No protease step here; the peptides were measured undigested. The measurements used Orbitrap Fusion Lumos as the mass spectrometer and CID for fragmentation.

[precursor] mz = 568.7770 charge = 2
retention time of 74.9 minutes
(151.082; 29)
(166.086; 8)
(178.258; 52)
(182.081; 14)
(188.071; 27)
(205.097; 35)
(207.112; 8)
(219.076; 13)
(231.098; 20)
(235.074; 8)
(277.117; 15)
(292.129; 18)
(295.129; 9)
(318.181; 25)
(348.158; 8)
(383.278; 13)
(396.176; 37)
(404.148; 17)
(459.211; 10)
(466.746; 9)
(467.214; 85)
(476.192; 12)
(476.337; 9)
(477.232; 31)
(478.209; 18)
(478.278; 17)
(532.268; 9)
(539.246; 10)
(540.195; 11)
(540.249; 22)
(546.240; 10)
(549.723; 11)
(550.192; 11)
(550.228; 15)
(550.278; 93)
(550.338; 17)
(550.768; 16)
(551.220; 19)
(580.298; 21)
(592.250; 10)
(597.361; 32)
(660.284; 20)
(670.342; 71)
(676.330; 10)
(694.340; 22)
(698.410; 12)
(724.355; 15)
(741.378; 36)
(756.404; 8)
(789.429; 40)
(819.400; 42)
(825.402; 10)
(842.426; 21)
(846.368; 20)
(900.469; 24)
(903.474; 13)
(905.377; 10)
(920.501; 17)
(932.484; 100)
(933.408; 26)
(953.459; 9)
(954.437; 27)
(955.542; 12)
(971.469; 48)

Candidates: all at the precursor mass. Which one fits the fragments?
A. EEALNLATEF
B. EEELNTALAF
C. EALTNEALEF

A: EEALNLATEF. Match counts for b and y ions: 10 for A, 2 for B and 4 for C.

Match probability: 0.99
Fragment matches:
m/z 166.086: y1+
m/z 231.098: a2+
m/z 277.117: y2-H2O+
m/z 295.129: y2+
m/z 396.176: y3+
m/z 467.214: y4+
m/z 539.246: b5-H2O+
m/z 580.298: y5+
m/z 670.342: b6+
m/z 676.330: y6-H2O+
m/z 694.340: y6+
m/z 724.355: b7-NH3+
m/z 741.378: b7+
m/z 825.402: b8-NH3+
m/z 842.426: b8+
m/z 953.459: b9-H2O+
m/z 954.437: b9-NH3+
m/z 971.469: b9+